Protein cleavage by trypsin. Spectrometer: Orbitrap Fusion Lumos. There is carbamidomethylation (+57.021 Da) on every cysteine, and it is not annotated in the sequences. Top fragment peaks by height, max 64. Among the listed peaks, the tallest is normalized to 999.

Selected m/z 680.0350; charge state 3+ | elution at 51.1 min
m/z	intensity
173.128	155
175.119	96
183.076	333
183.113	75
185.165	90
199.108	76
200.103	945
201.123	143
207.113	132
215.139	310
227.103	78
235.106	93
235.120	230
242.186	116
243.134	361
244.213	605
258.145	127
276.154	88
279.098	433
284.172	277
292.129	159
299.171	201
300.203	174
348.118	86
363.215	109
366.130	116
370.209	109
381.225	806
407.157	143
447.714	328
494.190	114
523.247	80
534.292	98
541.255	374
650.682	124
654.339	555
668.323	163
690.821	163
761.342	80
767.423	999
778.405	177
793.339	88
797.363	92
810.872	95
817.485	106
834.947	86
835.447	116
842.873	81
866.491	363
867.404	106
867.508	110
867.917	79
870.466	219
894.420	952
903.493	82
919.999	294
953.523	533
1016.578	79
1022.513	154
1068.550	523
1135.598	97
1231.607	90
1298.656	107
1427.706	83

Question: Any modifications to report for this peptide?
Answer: No, none.

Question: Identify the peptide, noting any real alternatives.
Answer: AQVALKEYLKPEYTQEK (99%)

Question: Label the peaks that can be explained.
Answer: 183.08 b2-NH3, 200.10 b2, 258.15 y2-H2O, 276.15 y2, 299.17 b3, 370.21 b4, 447.71 y7^2+, 534.29 LKEY internal, 668.32 y5, 767.42 b13^2+, 778.41 y12^2+, 797.36 y6, 834.95 y13^2+, 835.45 y13^2+ isotope, 870.47 y14^2+, 894.42 y7, 903.49 b8, 920.00 y15^2+, 1016.58 b9, 1022.51 y8, 1135.60 y9, 1298.66 y10, 1427.71 y11
Likely interfering peptide: GAYDSVLLCPHK, 2+, precursor 680.34. Ions: 284.17 y2, 292.13 b3, 381.23 y3, 407.16 b4, 494.19 b5, 541.26 y4, 654.34 y5, 866.49 y7, 953.52 y8, 1068.55 y9, 1231.61 y10